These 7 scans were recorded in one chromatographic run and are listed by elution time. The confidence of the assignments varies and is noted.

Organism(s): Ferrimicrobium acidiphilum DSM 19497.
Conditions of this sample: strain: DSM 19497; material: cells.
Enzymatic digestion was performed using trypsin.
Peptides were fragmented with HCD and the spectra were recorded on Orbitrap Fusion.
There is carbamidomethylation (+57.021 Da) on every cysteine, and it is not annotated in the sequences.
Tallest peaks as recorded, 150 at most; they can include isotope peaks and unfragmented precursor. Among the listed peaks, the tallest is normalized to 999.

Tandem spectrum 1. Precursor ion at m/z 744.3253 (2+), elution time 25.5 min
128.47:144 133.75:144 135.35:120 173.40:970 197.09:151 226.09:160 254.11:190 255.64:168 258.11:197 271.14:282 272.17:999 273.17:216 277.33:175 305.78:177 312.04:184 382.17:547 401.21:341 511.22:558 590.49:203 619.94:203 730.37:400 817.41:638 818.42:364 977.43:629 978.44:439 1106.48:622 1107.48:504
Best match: VN[Ammonia-loss]GQECSSEIEPR, probability 65%; alternatively VNGQ[Ammonia-loss]ECSSEIEPR, probability 10%; alternatively anything else, probability 25%
Same sequence; the site is what is uncertain.
Explained peaks, assuming the first:
m/z 197.09: b2
m/z 254.11: b3
m/z 258.11: int. QE
m/z 272.17: y2
m/z 273.17: y2 isotope
m/z 382.17: b4
m/z 401.21: y3
m/z 511.22: b5
m/z 730.37: y6
m/z 817.41: y7
m/z 977.43: y8
m/z 978.44: y8 isotope
m/z 1106.48: y9
m/z 1107.48: y9 isotope

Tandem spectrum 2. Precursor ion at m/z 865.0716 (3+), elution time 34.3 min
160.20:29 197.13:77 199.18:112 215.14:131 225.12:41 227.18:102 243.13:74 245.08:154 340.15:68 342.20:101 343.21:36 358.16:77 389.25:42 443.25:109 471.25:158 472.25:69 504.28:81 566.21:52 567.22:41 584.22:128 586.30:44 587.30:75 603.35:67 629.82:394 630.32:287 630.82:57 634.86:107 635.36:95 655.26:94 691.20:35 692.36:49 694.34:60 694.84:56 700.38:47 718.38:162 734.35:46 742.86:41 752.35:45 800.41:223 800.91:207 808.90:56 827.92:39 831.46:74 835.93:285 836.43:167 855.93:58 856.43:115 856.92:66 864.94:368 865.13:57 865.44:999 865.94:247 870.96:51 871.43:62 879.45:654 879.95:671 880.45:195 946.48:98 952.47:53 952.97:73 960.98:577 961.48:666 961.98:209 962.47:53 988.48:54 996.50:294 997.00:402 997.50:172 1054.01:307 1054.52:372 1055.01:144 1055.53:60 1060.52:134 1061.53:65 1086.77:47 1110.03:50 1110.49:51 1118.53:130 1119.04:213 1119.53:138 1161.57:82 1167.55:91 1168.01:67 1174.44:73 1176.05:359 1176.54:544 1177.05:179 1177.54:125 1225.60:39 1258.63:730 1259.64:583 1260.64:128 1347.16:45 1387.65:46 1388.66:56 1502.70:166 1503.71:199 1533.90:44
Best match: ELDEDAYSASEDLGINLSRPERN, probability 90%
Modified residues: none
Precursor mass error: -0.4 ppm
Bond coverage: 9 of 22
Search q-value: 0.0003
From protein: DNA-directed RNA polymerase subunit beta (rpoB, A0A0D8FWV3)
Explained peaks:
m/z 215.14: a2
m/z 225.12: b2-H2O
m/z 243.13: b2
m/z 245.08: int. DE
m/z 340.15: b3-H2O
m/z 358.16: b3
m/z 584.22: b5-H2O
m/z 634.86: y11++
m/z 635.36: y11++ isotope
m/z 655.26: b6-H2O
m/z 800.41: y14++
m/z 800.91: y14++ isotope
m/z 835.93: y15++
m/z 836.43: y15++ isotope
m/z 879.45: y16++
m/z 879.95: y16++ isotope
m/z 880.45: y16++ 2nd isotope
m/z 952.47: y17-NH3++
m/z 952.97: y17-NH3++ isotope
m/z 960.98: y17++
m/z 961.48: y17++ isotope
m/z 961.98: y17++ 2nd isotope
m/z 996.50: y18++
m/z 997.00: y18++ isotope
m/z 997.50: y18++ 2nd isotope
m/z 1054.01: y19++
m/z 1054.52: y19++ isotope
m/z 1055.01: y19++ 2nd isotope
m/z 1118.53: y20++
m/z 1176.05: y21++
m/z 1176.54: y21++ isotope
m/z 1177.05: y21++ 2nd isotope
m/z 1177.54: y21++ 3rd isotope

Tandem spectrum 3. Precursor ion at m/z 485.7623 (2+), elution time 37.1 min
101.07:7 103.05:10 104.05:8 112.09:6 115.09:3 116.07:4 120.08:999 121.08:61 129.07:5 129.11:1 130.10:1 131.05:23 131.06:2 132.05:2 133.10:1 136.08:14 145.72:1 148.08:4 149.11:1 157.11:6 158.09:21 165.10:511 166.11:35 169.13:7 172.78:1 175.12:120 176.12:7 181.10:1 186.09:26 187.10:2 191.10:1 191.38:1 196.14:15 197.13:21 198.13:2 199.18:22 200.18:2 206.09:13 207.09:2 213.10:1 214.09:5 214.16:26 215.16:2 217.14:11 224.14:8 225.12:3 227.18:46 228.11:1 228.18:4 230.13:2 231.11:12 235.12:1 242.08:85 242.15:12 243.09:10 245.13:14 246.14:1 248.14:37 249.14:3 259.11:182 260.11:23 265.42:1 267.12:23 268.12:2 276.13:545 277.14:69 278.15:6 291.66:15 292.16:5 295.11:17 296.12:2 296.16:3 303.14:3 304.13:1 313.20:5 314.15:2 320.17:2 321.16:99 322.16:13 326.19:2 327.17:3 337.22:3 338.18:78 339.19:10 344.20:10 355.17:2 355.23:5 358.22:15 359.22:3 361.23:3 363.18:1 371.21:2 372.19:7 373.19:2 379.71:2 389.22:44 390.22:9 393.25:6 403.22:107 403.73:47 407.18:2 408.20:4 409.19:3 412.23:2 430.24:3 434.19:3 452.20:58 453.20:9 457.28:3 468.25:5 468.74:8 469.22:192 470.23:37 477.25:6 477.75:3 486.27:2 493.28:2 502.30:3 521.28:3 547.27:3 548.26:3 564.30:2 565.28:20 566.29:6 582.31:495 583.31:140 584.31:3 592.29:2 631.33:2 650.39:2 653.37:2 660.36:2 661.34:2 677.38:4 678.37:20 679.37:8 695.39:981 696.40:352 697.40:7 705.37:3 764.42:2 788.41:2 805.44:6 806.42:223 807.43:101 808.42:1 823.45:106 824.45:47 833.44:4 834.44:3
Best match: FQILMYR, probability 99%
Modified residues: none
Precursor mass error: -0.6 ppm
Bond coverage: 6 of 6
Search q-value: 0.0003
Explained peaks:
m/z 101.07: imm Q
m/z 104.05: imm M
m/z 112.09: imm R-NH3
m/z 120.08: imm F
m/z 121.08: imm F isotope
m/z 129.11: imm R
m/z 136.08: imm Y
m/z 157.11: y1-H2O
m/z 158.09: y1-NH3
m/z 175.12: y1
m/z 176.12: y1 isotope
m/z 199.18: int. IL-CO
m/z 200.18: int. IL-CO isotope
m/z 214.16: int. QI-CO
m/z 215.16: int. QI-CO isotope
m/z 217.14: int. LM-CO
m/z 227.18: int. IL
m/z 228.18: int. IL isotope
m/z 242.15: int. QI
m/z 245.13: int. LM
m/z 246.14: int. LM isotope
m/z 248.14: a2
m/z 249.14: a2 isotope
m/z 259.11: b2-NH3
m/z 260.11: b2-NH3 isotope
m/z 267.12: int. MY-CO
m/z 268.12: int. MY-CO isotope
m/z 276.13: b2
m/z 277.14: b2 isotope
m/z 291.66: y4++
m/z 292.16: y4++ isotope
m/z 295.11: int. MY
m/z 296.12: int. MY isotope
m/z 320.17: y2-H2O
m/z 321.16: y2-NH3
m/z 322.16: y2-NH3 isotope
m/z 338.18: y2
m/z 339.19: y2 isotope
m/z 355.23: int. QIL
m/z 358.22: int. ILM
m/z 359.22: int. ILM isotope
m/z 361.23: a3
m/z 371.21: b3-H2O
m/z 372.19: b3-NH3
m/z 373.19: b3-NH3 isotope
m/z 389.22: b3
m/z 390.22: b3 isotope
m/z 408.20: int. LMY
m/z 412.23: y6++
m/z 452.20: y3-NH3
m/z 453.20: y3-NH3 isotope
m/z 469.22: y3
m/z 470.23: y3 isotope
m/z 477.25: precursor-NH3++
m/z 477.75: precursor-NH3++ isotope
m/z 486.27: int. QILM
m/z 502.30: b4
m/z 521.28: int. ILMY
m/z 564.30: y4-H2O
m/z 565.28: y4-NH3
m/z 566.29: y4-NH3 isotope
m/z 582.31: y4
m/z 583.31: y4 isotope
m/z 584.31: y4 2nd isotope
m/z 678.37: y5-NH3
m/z 679.37: y5-NH3 isotope
m/z 695.39: y5
m/z 696.40: y5 isotope
m/z 697.40: y5 2nd isotope
m/z 806.42: y6-NH3
m/z 807.43: y6-NH3 isotope
m/z 808.42: y6-NH3 2nd isotope
m/z 823.45: y6
m/z 824.45: y6 isotope

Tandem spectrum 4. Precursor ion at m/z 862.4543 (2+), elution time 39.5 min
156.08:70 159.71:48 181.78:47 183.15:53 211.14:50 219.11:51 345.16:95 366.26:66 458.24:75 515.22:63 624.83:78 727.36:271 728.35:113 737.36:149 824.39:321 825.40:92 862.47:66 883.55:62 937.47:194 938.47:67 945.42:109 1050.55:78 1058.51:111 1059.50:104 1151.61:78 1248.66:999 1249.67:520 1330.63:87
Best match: AFGSLPTLISPSSYQR, probability 90%
Modified residues: none
Precursor mass error: -0.0 ppm
Bond coverage: 7 of 15
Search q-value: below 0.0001
From protein: Aminopeptidase (pepN, A0A0D8FXE1)
Explained peaks:
m/z 219.11: b2
m/z 345.16: b4-H2O
m/z 458.24: b5-H2O
m/z 624.83: y11++
m/z 737.36: y6
m/z 824.39: y7
m/z 825.40: y7 isotope
m/z 937.47: y8
m/z 938.47: y8 isotope
m/z 1050.55: y9
m/z 1151.61: y10
m/z 1248.66: y11
m/z 1249.67: y11 isotope

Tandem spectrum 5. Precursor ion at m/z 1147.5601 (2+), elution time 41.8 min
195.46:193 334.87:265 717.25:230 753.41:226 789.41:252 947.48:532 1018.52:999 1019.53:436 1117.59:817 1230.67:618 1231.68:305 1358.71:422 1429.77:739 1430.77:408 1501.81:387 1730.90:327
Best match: EGFTETEAAQLVASAGIEEVSR, probability 90%
Modified residues: none
Precursor mass error: -0.8 ppm
Bond coverage: 7 of 21
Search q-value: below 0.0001
From protein: Succinate--CoA ligase [ADP-forming] subunit beta (sucC, A0A0D8FTE7)
Explained peaks:
m/z 789.41: y7
m/z 947.48: y9
m/z 1018.52: y10
m/z 1019.53: y10 isotope
m/z 1117.59: y11
m/z 1230.67: y12
m/z 1231.68: y12 isotope
m/z 1429.77: y14
m/z 1430.77: y14 isotope
m/z 1730.90: y17

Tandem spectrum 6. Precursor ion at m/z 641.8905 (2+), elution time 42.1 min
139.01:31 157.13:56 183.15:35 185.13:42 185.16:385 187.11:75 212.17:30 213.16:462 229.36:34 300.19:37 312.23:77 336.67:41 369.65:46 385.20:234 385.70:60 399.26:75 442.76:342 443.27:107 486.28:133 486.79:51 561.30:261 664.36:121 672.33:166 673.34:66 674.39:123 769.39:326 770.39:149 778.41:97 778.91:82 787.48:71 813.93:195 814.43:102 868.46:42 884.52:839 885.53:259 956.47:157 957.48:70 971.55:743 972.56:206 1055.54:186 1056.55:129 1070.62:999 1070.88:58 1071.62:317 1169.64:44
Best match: LVVSPLIGLESR, probability 90%
Modified residues: none
Precursor mass error: +0.6 ppm
Bond coverage: 5 of 11
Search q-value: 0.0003
From protein: Uncharacterized protein (FEAC_18150, A0A0D8FT46)
Explained peaks:
m/z 185.16: a2
m/z 187.11: int. VS
m/z 213.16: b2
m/z 312.23: b3
m/z 399.26: b4
m/z 442.76: y8++
m/z 443.27: y8++ isotope
m/z 486.28: y9++
m/z 486.79: y9++ isotope
m/z 561.30: y5
m/z 674.39: y6
m/z 884.52: y8
m/z 885.53: y8 isotope
m/z 971.55: y9
m/z 972.56: y9 isotope
m/z 1070.62: y10
m/z 1071.62: y10 isotope

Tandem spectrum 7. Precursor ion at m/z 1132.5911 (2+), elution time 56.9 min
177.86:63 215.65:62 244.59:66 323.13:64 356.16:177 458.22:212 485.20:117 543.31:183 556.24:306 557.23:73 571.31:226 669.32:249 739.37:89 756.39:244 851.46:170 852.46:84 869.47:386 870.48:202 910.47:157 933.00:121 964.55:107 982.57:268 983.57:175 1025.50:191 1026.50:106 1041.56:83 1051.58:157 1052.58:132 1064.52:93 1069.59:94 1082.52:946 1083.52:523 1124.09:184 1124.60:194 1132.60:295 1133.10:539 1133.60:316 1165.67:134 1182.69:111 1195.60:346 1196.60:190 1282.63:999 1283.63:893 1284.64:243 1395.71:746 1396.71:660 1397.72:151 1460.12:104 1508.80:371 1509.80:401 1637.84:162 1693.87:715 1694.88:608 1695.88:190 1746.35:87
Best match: LAESGIGQLLSLGDQILAEHAQ[Deamidated], probability 70%; alternatively anything else, probability 30%
Explained peaks:
m/z 356.16: y3
m/z 458.22: b5
m/z 485.20: y4
m/z 543.31: a6
m/z 556.24: y5
m/z 571.31: b6
m/z 669.32: y6
m/z 739.37: b8-NH3
m/z 756.39: b8
m/z 851.46: b9-H2O
m/z 852.46: b9-H2O isotope
m/z 869.47: b9
m/z 870.48: b9 isotope
m/z 910.47: y8
m/z 964.55: b10-H2O
m/z 982.57: b10
m/z 983.57: b10 isotope
m/z 1025.50: y9
m/z 1026.50: y9 isotope
m/z 1051.58: b11-H2O
m/z 1052.58: b11-H2O isotope
m/z 1069.59: b11
m/z 1082.52: y10
m/z 1083.52: y10 isotope
m/z 1124.09: precursor-NH3++
m/z 1124.60: precursor-NH3++ isotope
m/z 1132.60: precursor++
m/z 1133.10: precursor++ isotope
m/z 1133.60: precursor++ 2nd isotope
m/z 1182.69: b12
m/z 1195.60: y11
m/z 1196.60: y11 isotope
m/z 1282.63: y12
m/z 1283.63: y12 isotope
m/z 1284.64: y12 2nd isotope
m/z 1395.71: y13
m/z 1396.71: y13 isotope
m/z 1397.72: y13 2nd isotope
m/z 1508.80: y14
m/z 1509.80: y14 isotope
m/z 1693.87: y16
m/z 1694.88: y16 isotope
m/z 1695.88: y16 2nd isotope